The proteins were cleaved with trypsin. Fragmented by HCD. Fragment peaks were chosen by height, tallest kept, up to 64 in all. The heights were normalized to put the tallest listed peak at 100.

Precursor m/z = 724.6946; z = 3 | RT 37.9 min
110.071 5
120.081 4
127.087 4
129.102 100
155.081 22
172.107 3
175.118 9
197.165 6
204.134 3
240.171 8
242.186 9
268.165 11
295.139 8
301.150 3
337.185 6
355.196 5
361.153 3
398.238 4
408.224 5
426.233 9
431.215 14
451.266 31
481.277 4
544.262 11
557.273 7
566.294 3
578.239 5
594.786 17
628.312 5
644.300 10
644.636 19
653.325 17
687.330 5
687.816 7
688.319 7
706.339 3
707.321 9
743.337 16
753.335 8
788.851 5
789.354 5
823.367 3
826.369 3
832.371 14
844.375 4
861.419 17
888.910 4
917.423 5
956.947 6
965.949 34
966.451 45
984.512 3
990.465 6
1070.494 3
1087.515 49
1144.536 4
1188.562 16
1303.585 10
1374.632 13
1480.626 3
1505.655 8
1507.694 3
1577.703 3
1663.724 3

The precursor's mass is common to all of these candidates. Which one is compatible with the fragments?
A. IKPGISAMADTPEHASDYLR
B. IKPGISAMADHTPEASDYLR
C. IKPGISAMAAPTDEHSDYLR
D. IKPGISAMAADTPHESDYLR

A fits best. Matches among the b and y ions: 24 for A, 20 for B, 17 for C and 17 for D.

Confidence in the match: 0.99
Interpreted peaks:
- 1087.515: y9
- 966.451: y18(2+) isotope
- 965.949: y18(2+)
- 451.266: y3
- 155.081: int(PG)
- 644.636: y18(3+) isotope
- 594.786: y10(2+)
- 861.419: y7
- 653.325: y5
- 1188.562: y10
- 832.371: y15(2+)
- 431.215: y7(2+)
- 1374.632: y12
- 268.165: int(PGI)
- 544.262: y9(2+)
- 644.300: y18(3+)
- 1303.585: y11
- 175.118: y1
- 242.186: b2
- 426.233: int(PGISA)
- 753.335: y13(2+)
- 1505.655: y13
- 557.273: int(PGISAM)
- 688.319: y12(2+) isotope
- 687.816: y12(2+)
- 990.465: y8
- 956.947: y18-H2O(2+)
- 355.196: int(PGIS)
- 917.423: y17(2+)
- 789.354: y14(2+) isotope
- 110.071: imm(H)
- 788.851: y14(2+)
- 127.087: int(PG-CO)
- 888.910: y16(2+)
- 566.294: y4
- 984.512: b10
- 1070.494: y9-NH3
- 823.367: y15-H2O(2+)
- 361.153: int(SAMA)
- 1663.724: y15